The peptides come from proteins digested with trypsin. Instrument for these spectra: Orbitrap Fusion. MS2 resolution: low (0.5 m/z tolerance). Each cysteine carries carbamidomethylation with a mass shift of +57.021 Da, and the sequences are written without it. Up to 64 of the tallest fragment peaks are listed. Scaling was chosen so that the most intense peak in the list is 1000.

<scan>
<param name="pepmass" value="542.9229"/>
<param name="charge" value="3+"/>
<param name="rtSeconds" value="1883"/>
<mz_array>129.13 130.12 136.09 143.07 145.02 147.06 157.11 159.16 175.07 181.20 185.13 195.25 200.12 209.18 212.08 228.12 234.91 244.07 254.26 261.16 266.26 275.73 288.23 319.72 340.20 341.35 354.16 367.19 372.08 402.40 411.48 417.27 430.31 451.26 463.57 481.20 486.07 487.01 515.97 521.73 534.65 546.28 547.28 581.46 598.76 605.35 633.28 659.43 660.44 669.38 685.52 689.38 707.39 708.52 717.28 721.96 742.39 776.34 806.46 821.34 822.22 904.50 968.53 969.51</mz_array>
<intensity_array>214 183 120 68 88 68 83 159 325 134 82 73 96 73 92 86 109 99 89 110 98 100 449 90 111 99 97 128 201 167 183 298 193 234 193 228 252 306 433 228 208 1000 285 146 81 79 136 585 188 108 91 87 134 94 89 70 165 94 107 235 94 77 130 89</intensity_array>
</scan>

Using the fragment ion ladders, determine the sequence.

The precursor is at m/z 542.9229, its charge is 3+, and its neutral mass is 1625.747 Da.

y-ion series, C-terminus onward, starting at 19.018 (water plus a proton):
y1 175.07: +156.05 = R
y2 288.23: +113.16 = L/I
y3 417.27: +129.04 = E
y4 546.28: +129.01 = E
y5 659.43: +113.15 = L/I
y6 806.46: +147.03 = maybe F, or M(+15.99)
Mass difference, last y ion to MH+: 820.29 = a gap, not read here

b ladder, read from the N-terminal end, beginning with a proton (1.007):
b2 159.16: +158.15 = possibly A + S, or G + T (order not shown)
b4 367.19: +208.03 = possibly A + H (order not shown)
b? 481.20: +114.01 = maybe N, or G + G
b? 707.39: +226.19 = possibly E + P, or L/I + L/I (order not shown)
b? 821.34: +113.95 = N
b? 968.53: +147.19 = maybe F, or M(+15.99)

So far the sequence reads [158.15][208.03][114.01][226.19]N[147.19]LEELR, with masses in place of the unread parts. Read L as L or I.

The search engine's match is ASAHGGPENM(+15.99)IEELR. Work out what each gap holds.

158.15: AS, 158.069 by calculation
208.03: AH, 208.096 by calculation
114.01: GG, 114.043 by calculation
226.19: PE, 226.095 by calculation
147.19: M(+15.99), 147.035 by calculation
Total: 1625.747 Da calculated, 1625.747 Da from the precursor.

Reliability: very strong
Annotation: 546.28 (y4), 659.43 (y5), 288.23 (y2), 175.07 (y1), 417.27 (y3), 547.28 (y4 iso1), 821.34 (b9), 481.20 (b6), 660.44 (y5 iso1), 411.48 (b9++), 159.16 (b2), 707.39 (b8), 968.53 (b10), 367.19 (b4), 806.46 (y6), 354.16 (b8++), 822.22 (b9 iso1), 212.08 (b3-H2O), 969.51 (b10 iso1), 157.11 (y1-H2O), 209.18 (y3++)